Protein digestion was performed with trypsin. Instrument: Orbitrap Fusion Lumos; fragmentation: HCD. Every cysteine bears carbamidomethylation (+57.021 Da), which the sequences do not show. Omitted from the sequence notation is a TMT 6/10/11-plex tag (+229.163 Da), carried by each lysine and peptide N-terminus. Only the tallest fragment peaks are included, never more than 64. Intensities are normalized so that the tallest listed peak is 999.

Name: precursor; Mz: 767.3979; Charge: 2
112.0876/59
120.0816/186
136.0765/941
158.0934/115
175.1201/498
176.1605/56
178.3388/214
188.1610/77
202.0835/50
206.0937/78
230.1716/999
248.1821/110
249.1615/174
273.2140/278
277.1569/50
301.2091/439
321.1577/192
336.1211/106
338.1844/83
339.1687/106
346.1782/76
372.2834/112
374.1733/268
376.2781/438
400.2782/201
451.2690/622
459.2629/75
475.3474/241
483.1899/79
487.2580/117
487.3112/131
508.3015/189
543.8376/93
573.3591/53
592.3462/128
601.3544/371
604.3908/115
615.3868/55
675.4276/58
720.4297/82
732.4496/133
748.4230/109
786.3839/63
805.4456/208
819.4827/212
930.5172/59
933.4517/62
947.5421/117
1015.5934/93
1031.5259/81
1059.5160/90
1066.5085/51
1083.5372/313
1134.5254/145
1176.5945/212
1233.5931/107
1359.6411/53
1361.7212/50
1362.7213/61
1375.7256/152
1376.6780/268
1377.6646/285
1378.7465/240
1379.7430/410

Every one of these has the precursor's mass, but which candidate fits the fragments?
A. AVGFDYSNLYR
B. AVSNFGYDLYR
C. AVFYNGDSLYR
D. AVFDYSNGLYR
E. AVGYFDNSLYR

AVSNFGYDLYR, candidate B.

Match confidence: 99%
Peak identities: 112.0876: imm R-NH3; 120.0816: imm F; 136.0765: imm Y; 158.0934: y1-NH3; 175.1201: y1; 202.0835: int. SN; 230.1716: cleaved tag; 249.1615: int. LY-CO; 273.2140: a1; 277.1569: int. LY; 301.2091: b1; 321.1577: y2-NH3; 336.1211: int. GYD; 338.1844: y2; 372.2834: a2; 400.2782: b2; 451.2690: y3; 483.1899: int. FGYD; 487.3112: b3; 573.3591: a4; 601.3544: b4; 720.4297: a5; 748.4230: b5; 786.3839: y6; 805.4456: b6; 933.4517: y7; 1066.5085: b8-NH3; 1083.5372: b8; 1134.5254: y9; 1233.5931: y10